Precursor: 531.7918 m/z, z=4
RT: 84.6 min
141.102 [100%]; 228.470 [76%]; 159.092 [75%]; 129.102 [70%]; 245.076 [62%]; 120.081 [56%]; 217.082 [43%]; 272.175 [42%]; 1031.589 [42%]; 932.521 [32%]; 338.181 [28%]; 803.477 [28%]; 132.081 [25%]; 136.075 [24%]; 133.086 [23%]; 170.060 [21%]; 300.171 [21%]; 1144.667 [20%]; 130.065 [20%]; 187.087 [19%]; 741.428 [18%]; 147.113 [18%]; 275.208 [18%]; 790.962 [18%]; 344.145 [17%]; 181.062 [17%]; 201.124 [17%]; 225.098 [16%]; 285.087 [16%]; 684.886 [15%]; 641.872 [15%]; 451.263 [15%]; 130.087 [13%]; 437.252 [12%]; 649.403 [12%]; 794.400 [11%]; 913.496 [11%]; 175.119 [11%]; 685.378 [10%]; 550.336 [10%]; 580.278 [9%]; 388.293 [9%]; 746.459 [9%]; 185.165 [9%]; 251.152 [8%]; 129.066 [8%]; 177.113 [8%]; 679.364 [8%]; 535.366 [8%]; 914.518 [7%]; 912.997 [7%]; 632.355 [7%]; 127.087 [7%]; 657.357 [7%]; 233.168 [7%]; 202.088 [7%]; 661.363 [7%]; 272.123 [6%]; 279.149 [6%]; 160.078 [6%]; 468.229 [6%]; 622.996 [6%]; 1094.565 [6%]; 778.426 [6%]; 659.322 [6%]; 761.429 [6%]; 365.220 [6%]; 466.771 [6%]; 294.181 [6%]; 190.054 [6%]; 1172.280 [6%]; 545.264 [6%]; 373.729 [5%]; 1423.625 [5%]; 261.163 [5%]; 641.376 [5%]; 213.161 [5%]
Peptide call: LWDEVLSHLVEGPNFLKK
Conf.: near certain, 98%
Other possibilities: n/a
Modified residues: none | Theoretical neutral mass: 2123.1415 Da | Matched intensity: 47% | Bond coverage: 15 of 17 | Stretches of unproven order: L1-W2, D3-E4
Annotated peaks: 120.081 (immonium F); 129.102 (y1-H2O); 130.087 (y1-NH3); 147.113 (y1); 159.092 (immonium W); 272.175 (a2); 275.208 (y2); 300.171 (b2); 338.181 (internal LSH); 344.145 (internal DEV); 365.220 (y6-NH3++); 373.729 (y6++); 388.293 (y3); 437.252 (internal VLSH); 451.263 (internal LSHL); 535.366 (y4); 641.376 (y11++); 649.403 (y5); 684.886 (y12++); 741.428 (y13++); 746.459 (y6); 790.962 (y14++); 803.477 (y7); 912.997 (y16++); 913.496 (y16++ isotope); 914.518 (y8-H2O); 932.521 (y8); 1031.589 (y9); 1144.667 (y10)

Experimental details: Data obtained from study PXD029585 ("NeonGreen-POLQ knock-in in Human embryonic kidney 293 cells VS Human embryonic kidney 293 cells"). Sample: Homo sapiens. Protease used: trypsin. Acquisition details: instrument Orbitrap Exploris 480, fragmentation HCD.